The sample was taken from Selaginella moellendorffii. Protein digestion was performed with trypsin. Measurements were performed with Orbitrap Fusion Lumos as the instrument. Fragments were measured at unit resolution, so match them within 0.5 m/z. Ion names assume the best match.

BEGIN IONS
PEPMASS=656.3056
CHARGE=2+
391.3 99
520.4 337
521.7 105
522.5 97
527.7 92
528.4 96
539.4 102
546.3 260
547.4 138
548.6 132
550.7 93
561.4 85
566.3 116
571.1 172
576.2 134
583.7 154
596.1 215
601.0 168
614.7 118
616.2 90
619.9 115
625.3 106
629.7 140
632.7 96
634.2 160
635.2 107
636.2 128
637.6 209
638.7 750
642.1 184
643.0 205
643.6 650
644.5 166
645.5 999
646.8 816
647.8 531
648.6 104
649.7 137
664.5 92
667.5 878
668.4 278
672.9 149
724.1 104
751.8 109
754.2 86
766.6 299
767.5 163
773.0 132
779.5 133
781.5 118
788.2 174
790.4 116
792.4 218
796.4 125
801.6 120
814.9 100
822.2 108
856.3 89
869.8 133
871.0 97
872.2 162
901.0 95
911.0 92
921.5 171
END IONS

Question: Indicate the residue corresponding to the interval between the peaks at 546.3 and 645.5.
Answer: The interval measures 99.2 and matches valine (V), residue mass 99.1.

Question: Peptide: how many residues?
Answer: The peptide has 10 residues.

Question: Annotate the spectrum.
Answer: 645.5 -> b5 | 667.5 -> y5 | 520.4 -> y4 | 766.6 -> y6 | 668.4 -> y5 isotope | 546.3 -> b4 | 792.4 -> b6 | 921.5 -> b7 | 767.5 -> y6 isotope | 391.3 -> y3 | 528.4 -> b4-18

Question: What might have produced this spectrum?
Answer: {"[-17.0265]-QFTWVFEDTR": "high, 95%"}

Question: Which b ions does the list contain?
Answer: b4, b5, b6 and b7.